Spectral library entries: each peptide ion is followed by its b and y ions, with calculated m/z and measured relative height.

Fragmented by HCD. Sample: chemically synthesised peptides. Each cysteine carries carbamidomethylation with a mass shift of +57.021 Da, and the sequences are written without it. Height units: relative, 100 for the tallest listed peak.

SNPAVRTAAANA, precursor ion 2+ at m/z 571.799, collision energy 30
<pre>
202.082   61 <b2>;
204.098   40 <y2>;
275.135   13 <y3>;
299.135   10 <b3>;
346.172   5 <y4>;
370.172   9 <b4>;
469.241   5 <b5>;
470.254   5 <b10^2>;
471.262   90 <y10^2>;
527.275   9 <b11^2>;
528.283   5 <y11^2>;
625.342   5 <b6>;
674.358   19 <y7>;
773.426   21 <y8>;
797.426   16 <b8>;
844.464   15 <y9>;
868.464   19 <b9>;
939.501   44 <b10>;
941.516   100 <y10>
</pre>

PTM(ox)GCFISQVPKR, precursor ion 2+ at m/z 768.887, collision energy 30
<pre>
175.119   29 <y1>;
199.108   14 <b2>;
346.143   12 <b3>;
400.267   100 <y3>;
499.335   22 <y4>;
563.195   4 <b5>;
627.394   15 <y5>;
669.836   30 <y11^2>;
710.264   12 <b6>;
714.426   73 <y6>;
720.360   26 <y12^2>;
823.348   11 <b7>;
827.510   35 <y7>;
974.578   38 <y8>;
1038.438   5 <b9>;
1134.609   18 <y9>;
1137.507   14 <b10>;
1191.630   50 <y10>;
1338.666   11 <y11>
</pre>

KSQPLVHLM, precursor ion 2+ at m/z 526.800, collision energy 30
<pre>
150.058   12 <y1>;
216.134   7 <b2>;
263.142   27 <y2>;
344.193   12 <b3>;
395.732   100 <b7^2>;
400.201   38 <y3>;
452.274   39 <b8^2>;
499.270   9 <y4>;
554.330   3 <b5>;
612.354   3 <y5>;
653.398   34 <b6>;
709.407   46 <y6>;
790.457   34 <b7>;
837.465   3 <y7>;
924.497   24 <y8>
</pre>

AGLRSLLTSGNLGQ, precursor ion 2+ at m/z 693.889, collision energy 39
<pre>
129.066   6 <b2>;
147.076   100 <y1>;
204.098   93 <y2>;
242.150   3 <b3>;
317.182   12 <y3>;
356.229   4 <b7^2>;
398.251   20 <b4>;
406.753   4 <b8^2>;
485.283   12 <b5>;
535.801   1 <b11^2>;
592.343   5 <b12^2>;
598.367   23 <b6>;
711.451   36 <b7>;
812.499   14 <b8>;
899.531   6 <b9>;
956.552   21 <b10>;
1070.595   61 <b11>;
1183.679   5 <b12>;
1240.701   10 <b13>
</pre>

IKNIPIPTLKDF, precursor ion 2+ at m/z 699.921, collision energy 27
<pre>
166.086   10 <y1>;
242.186   38 <b2>;
281.113   5 <y2>;
356.229   34 <b3>;
409.208   15 <y3>;
469.313   44 <b4>;
522.310   6 <y9^2>;
566.366   7 <b5>;
617.382   22 <b11^2>;
623.340   2 <y5>;
643.379   19 <y11^2>;
679.450   28 <b6>;
720.393   73 <y6>;
776.503   1 <b7>;
833.477   3 <y7>;
877.551   5 <b8>;
930.529   100 <y8>;
990.635   12 <b9>;
1043.614   10 <y9>;
1118.730   2 <b10>;
1157.656   29 <y10>
</pre>

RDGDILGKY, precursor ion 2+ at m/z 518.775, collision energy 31
<pre>
182.081   8 <y1>;
272.135   2 <b2>;
310.176   17 <y2>;
367.198   16 <y3>;
428.238   2 <b8^2>;
444.184   47 <b4>;
480.282   4 <y4>;
557.268   49 <b5>;
593.366   3 <y5>;
670.352   100 <b6>;
727.373   99 <b7>;
855.468   14 <b8>
</pre>

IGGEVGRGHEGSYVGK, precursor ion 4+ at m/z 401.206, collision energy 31
<pre>
147.113   32 <y1>;
171.113   8 <b2>;
204.134   81 <y2>;
303.203   28 <y3>;
415.883   17 <y12^3>;
432.228   1 <b9^2>;
438.714   3 <y8^2>;
458.897   12 <y13^3>;
466.266   8 <y4>;
477.904   34 <y14^3>;
496.911   62 <y15^3>;
525.260   2 <b11^2>;
545.275   3 <y10^2>;
553.298   9 <y5>;
568.776   3 <b12^2>;
573.786   100 <y11^2>;
610.320   35 <y6>;
623.320   90 <y12^2>;
687.842   23 <y13^2>;
716.352   3 <y14^2>;
739.362   25 <y7>;
933.442   1 <y9>
</pre>

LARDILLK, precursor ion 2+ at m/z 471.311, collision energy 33
<pre>
147.113   47 <y1>;
185.128   1 <b2>;
228.632   3 <b4^2>;
260.197   22 <y2>;
285.174   3 <b5^2>;
341.230   3 <b3>;
373.281   4 <y3>;
414.769   1 <y7^2>;
456.257   26 <b4>;
486.365   3 <y4>;
569.341   46 <b5>;
682.425   100 <b6>;
757.493   1 <y6>;
795.509   38 <b7>;
828.530   2 <y7>
</pre>

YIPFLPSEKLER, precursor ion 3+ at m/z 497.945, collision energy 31
<pre>
175.119   7 <y1>;
273.174   2 <y4^2>;
277.155   17 <b2>;
304.162   4 <y2>;
381.211   2 <y6^2>;
417.246   11 <y3>;
429.738   63 <y7^2>;
486.280   45 <y8^2>;
545.341   8 <y4>;
559.814   18 <y9^2>;
608.340   63 <y10^2>;
674.383   4 <y5>;
761.415   10 <y6>;
858.468   100 <y7>;
971.552   17 <y8>;
1118.620   6 <y9>
</pre>

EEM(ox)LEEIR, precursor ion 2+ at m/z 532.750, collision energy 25
<pre>
175.119   20 <y1>;
259.092   10 <b2>;
288.203   34 <y2>;
403.707   38 <y6^2>;
406.128   8 <b3>;
417.246   61 <y3>;
468.229   4 <y7^2>;
519.212   3 <b4>;
546.288   100 <y4>;
659.372   76 <y5>;
806.408   28 <y6>;
935.450   10 <y7>
</pre>

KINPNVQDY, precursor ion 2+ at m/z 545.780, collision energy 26
<pre>
182.081   75 <y1>;
242.186   8 <b2>;
284.166   9 <b5^2>;
297.108   100 <y2>;
333.700   14 <b6^2>;
356.229   61 <b3>;
397.730   4 <b7^2>;
425.167   20 <y3>;
453.282   2 <b4>;
455.243   8 <b8^2>;
524.235   2 <y4>;
567.325   30 <b5>;
666.393   71 <b6>;
735.331   48 <y6>;
794.452   95 <b7>;
849.374   5 <y7>;
909.479   86 <b8>
</pre>

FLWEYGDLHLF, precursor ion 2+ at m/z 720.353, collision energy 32
<pre>
166.086   9 <y1>;
261.160   52 <b2>;
279.170   13 <y2>;
416.229   72 <y3>;
447.239   18 <b3>;
529.313   35 <y4>;
576.282   19 <b4>;
581.272   2 <b9^2>;
590.277   5 <y9^2>;
644.340   9 <y5>;
701.362   48 <y6>;
739.345   3 <b5>;
864.425   100 <y7>;
993.468   66 <y8>;
1161.536   4 <b9>;
1179.547   74 <y9>;
1292.631   6 <y10>
</pre>

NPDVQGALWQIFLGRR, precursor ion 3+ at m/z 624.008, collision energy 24
<pre>
175.119   1 <y1>;
212.103   15 <b2>;
327.130   6 <b3>;
426.198   15 <b4>;
445.272   3 <y7^2>;
538.312   8 <y8^2>;
554.257   4 <b5>;
594.854   13 <y9^2>;
630.372   10 <y10^2>;
658.883   79 <y11^2>;
722.912   100 <y12^2>;
772.446   51 <y13^2>;
829.960   48 <y14^2>;
878.486   6 <y15^2>
</pre>